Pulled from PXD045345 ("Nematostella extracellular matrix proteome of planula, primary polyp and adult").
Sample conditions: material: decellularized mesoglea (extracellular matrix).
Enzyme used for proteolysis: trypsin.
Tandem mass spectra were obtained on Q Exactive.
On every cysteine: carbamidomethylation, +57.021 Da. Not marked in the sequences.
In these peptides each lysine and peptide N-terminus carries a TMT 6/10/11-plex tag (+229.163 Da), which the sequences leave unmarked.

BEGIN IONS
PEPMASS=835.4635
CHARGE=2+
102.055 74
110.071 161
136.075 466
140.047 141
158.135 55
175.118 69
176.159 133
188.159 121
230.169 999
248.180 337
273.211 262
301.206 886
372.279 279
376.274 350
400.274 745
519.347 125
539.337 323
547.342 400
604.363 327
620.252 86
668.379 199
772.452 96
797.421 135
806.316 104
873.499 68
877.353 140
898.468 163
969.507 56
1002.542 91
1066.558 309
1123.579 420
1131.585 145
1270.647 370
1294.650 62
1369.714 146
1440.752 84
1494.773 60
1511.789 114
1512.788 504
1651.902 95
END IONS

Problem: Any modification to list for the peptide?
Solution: No reportable modification.

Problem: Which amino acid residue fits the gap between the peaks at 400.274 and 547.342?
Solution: Difference 147.068, in line with phenylalanine (F) (residue mass 147.068).

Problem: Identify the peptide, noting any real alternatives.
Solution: AVFGPATEEYK (high, 99%)

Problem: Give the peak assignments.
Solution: 102.06 (Imm-E) | 136.08 (Imm-Y) | 230.17 (intact tag) | 273.21 (a(1)+) | 301.21 (b(1)+) | 372.28 (a(2)+) | 376.27 (y(1)+) | 400.27 (b(2)+) | 519.35 (a(3)+) | 539.34 (y(2)+) | 547.34 (b(3)+) | 604.36 (b(4)+) | 668.38 (y(3)+) | 772.45 (b(6)+) | 797.42 (y(4)+) | 873.50 (b(7)+) | 898.47 (y(5)+) | 969.51 (y(6)+) | 1002.54 (b(8)+) | 1066.56 (y(7)+) | 1123.58 (y(8)+) | 1131.59 (b(9)+) | 1270.65 (y(9)+) | 1294.65 (b(10)+) | 1369.71 (y(10)+)

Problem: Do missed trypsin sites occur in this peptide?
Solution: The peptide contains none.

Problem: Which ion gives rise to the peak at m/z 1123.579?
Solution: m/z 1123.579 is y(8)+: the last 8 residues (GPATEEYK), charge 1+.

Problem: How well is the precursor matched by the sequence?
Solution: Since the calculated m/z is 835.4637, the error works out to -0.3 ppm.

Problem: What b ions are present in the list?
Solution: b1, b2, b3, b4, b6, b7, b8, b9 and b10.